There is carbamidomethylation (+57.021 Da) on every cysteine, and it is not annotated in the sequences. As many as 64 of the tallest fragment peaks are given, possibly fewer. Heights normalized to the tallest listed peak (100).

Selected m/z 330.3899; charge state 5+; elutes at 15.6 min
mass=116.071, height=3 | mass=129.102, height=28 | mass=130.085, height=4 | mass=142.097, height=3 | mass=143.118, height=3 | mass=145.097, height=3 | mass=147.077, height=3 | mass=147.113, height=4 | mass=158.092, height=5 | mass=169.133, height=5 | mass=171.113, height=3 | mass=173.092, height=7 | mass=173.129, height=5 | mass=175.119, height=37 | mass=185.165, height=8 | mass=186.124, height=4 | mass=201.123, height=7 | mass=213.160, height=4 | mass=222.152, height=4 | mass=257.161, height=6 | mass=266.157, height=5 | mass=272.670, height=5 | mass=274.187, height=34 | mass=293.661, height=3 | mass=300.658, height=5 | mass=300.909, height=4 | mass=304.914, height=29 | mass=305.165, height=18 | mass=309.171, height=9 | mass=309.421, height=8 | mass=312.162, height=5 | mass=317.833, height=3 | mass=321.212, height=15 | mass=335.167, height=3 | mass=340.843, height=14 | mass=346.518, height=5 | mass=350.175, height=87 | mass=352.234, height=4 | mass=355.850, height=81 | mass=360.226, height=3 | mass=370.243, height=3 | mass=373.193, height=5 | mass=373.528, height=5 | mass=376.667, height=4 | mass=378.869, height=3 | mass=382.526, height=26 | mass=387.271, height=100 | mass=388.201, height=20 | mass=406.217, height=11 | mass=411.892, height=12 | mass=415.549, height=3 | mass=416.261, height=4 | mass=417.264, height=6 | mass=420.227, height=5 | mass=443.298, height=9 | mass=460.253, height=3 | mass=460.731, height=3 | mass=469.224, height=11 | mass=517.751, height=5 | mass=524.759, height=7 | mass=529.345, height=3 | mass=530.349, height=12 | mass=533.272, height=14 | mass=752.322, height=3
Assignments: {"y1 +R": 175.119, "y2 +V": 274.187, "y3 +L": 387.271, "b2 +KG": 186.124, "b8 3+": 317.833, "b9 2+ +N": 533.272, "b9 3+": 355.850, "b10 3+ +P": 388.201, "y1-NH3": 158.092, "y2-NH3": 257.161, "y3-NH3": 370.243, "b5-NH3 2+": 266.157, "b9-NH3 2+": 524.759, "int(VL-CO)": 185.165, "int(VL)": 213.160, "int(PHCSRN)": 752.322}
Proposed peptide: KGKPHCSRNPVLVR 99%
Theoretical neutral mass: 1646.9151 Da
Matched intensity: 44%
Bond coverage: 7 of 13
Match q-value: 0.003
Organism: Homo sapiens
Neutral mass: 1646.913 Da

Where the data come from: Sampled organism(s): Homo sapiens. Proteins were digested with trypsin. Acquisition details: instrument Q Exactive, fragmentation HCD.